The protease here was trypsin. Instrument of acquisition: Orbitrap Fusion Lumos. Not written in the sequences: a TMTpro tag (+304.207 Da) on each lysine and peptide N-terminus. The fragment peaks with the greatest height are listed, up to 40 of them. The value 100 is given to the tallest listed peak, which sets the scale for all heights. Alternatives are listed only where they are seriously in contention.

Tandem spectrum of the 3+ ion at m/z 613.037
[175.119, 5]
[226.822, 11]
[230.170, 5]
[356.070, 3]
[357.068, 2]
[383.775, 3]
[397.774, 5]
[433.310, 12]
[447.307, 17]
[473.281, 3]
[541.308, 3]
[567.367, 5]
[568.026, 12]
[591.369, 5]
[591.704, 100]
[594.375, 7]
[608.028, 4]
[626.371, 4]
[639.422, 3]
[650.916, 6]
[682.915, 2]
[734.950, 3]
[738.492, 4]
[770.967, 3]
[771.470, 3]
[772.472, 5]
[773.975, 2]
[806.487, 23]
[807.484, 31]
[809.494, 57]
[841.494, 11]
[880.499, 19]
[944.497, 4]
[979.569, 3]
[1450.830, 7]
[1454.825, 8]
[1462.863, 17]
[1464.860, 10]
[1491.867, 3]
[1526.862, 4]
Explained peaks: y1 +R at 175.12 | y4 +VAQ at 473.28 | y8 at 944.50 | b2++ +GK at 397.77 | b3++ +V at 447.31 | b6++ +PM(ox)N at 626.37 | b7++ +I at 682.92 | y8-CH4SO at 880.50 | y9-CH4SO at 979.57 | prec-CH4SO+++ at 591.70
Possible identities:
#1 GKVPM(ox)NIVAQR (90%)
PTMs: oxidation on M5; Chemical formula: C68[13C]14H143N19[15N]4O21S; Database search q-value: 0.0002; Observed mass: 1836.089 Da; Order not fixed by the main ion series: G1-K2, P4-N6, V8-Q10